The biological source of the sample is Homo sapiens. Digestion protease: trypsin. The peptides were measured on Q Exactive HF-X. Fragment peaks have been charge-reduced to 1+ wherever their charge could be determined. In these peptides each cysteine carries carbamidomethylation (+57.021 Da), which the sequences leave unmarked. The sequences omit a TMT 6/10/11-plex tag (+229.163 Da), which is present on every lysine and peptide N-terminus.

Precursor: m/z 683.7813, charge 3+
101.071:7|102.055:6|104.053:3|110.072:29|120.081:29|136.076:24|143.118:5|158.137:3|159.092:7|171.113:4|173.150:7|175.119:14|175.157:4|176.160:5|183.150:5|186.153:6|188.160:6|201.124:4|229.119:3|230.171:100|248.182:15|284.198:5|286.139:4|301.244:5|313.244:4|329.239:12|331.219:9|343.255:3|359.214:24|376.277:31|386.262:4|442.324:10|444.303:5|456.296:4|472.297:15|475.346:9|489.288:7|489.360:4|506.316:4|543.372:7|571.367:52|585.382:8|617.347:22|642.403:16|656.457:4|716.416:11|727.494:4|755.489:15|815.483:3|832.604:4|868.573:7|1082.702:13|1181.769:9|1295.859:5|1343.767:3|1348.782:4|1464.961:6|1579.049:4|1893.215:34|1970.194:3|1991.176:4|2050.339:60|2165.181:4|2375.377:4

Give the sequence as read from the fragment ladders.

Charge 3+ and m/z 683.7813 put the neutral mass of the precursor at 2048.322 Da.

y ladder from the C-terminus, baseline water + proton = 19.018:
y1 376.277: +357.259 = K(+229.16)
y2 475.346: +99.069 = V
y3 832.604: +357.258 = K(+229.16)
y5 1082.702: +250.098 = a gap, perhaps S + Y
y6 1181.769: +99.067 = V
y(n) 1464.961: +283.192 = residues not identified by this step
Taking the last y ion from MH+ leaves 584.37 = residues not identified by this step

b-ion series, N-terminus onward, starting at 1.007 (a proton):
b1 359.214: +358.207 = E with the terminal +229.16
b2 472.297: +113.083 = L/I
b3 585.382: +113.085 = L/I
b4 642.403: +57.021 = G
b5 755.489: +113.086 = L/I
b6 868.573: +113.084 = L/I

So far the sequence reads ELLGLLV<250.098>KVK, with masses in place of the unread parts. Each L may be isoleucine.

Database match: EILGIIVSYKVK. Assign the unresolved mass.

Gap 250.098 -> SY (250.095)
Peptide mass: 2048.322 Da (calculated).

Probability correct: 99%
Matched peaks:
- 102.06: E immonium
- 136.08: Y immonium
- 230.17: intact tag
- 284.20: internal ILG
- 331.22: a1
- 359.21: b1
- 376.28: y1
- 444.30: a2
- 472.30: b2
- 475.35: y2
- 585.38: b3
- 642.40: b4
- 727.49: a5
- 755.49: b5
- 832.60: y3
- 868.57: b6
- 1082.70: y5
- 1181.77: y6
- 1464.96: y9